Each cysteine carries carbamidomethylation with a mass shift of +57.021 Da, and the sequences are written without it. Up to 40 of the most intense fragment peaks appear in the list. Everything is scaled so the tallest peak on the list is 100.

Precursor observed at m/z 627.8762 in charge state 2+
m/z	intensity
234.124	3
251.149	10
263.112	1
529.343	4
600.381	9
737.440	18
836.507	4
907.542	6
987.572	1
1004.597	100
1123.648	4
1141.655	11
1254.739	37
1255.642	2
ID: LHPAVHAGILAR (confident, 99%)
Modifications: none
Calculated monoisotopic mass: 1253.7357 Da
Precursor mass error: +1.7 ppm
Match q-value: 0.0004
Specificity: one end was not made by the enzyme
Stretches of unproven order: G8-R12
Peaks accounted for: y5 at 529.343, y6 at 600.381, y7 at 737.440, y8 at 836.507, y9 at 907.542, y10 at 1004.597, y11 at 1141.655, b2 at 251.149, y10-NH3 at 987.572, prec at 1254.739

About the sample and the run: Organism(s): Mus musculus. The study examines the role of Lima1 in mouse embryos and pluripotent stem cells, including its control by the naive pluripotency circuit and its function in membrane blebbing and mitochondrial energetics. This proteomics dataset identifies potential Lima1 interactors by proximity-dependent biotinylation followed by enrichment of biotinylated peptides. Sample details: treatment: proximity-dependent biotinylation of Lima1 interactors; extract: anti-biotin antibody enrichment of biotinylated peptides. The digest was prepared with trypsin. The measurements were made on timsTOF Pro. Processing: isotope clusters collapsed and converted to charge 1; other peaks left as measured.